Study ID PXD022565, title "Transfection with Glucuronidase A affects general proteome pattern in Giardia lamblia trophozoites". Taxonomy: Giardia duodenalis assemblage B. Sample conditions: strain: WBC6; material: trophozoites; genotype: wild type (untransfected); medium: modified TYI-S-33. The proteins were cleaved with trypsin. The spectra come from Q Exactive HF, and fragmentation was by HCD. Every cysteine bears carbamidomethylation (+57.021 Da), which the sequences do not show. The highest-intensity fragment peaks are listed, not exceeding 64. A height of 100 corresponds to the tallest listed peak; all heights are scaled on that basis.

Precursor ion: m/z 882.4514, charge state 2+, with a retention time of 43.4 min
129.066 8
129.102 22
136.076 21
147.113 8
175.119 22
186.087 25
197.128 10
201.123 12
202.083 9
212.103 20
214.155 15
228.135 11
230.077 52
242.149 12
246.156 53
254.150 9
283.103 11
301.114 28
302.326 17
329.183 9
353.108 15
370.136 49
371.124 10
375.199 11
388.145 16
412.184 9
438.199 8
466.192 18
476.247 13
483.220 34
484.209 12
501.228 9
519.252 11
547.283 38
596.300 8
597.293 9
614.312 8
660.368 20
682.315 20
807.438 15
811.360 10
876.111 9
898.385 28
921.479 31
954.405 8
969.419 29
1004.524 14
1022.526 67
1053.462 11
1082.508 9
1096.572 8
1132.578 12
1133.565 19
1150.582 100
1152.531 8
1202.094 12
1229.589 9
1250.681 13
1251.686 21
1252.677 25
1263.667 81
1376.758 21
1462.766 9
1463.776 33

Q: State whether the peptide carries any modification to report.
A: No.

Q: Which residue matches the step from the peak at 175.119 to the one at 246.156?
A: gap=71.037; residue=alanine (A); residue mass=71.037

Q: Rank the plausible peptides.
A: DNASLLQTNFIATEAR
Match probability: 99%

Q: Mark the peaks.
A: 175.119 y1, 246.156 y2, 375.199 y3, 476.247 y4, 547.283 y5, 660.368 y6, 807.438 y7, 921.479 y8, 1022.526 y9, 1150.582 y10, 1263.667 y11, 1376.758 y12, 1463.776 y13, 230.077 b2, 301.114 b3, 388.145 b4, 501.228 b5, 614.312 b6, 1004.524 y9-18, 1132.578 y10-18, 1133.565 y10-17, 283.103 b3-18, 370.136 b4-18, 371.124 b4-17, 483.220 b5-18, 484.209 b5-17, 596.300 b6-18, 597.293 b6-17, 202.083 a2, 186.087 int(NA), 201.123 int(SL), 214.155 int(LQ-28), 242.149 int(LQ)

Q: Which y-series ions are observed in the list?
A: y1, y2, y3, y4, y5, y6, y7, y8, y9, y10, y11, y12 and y13.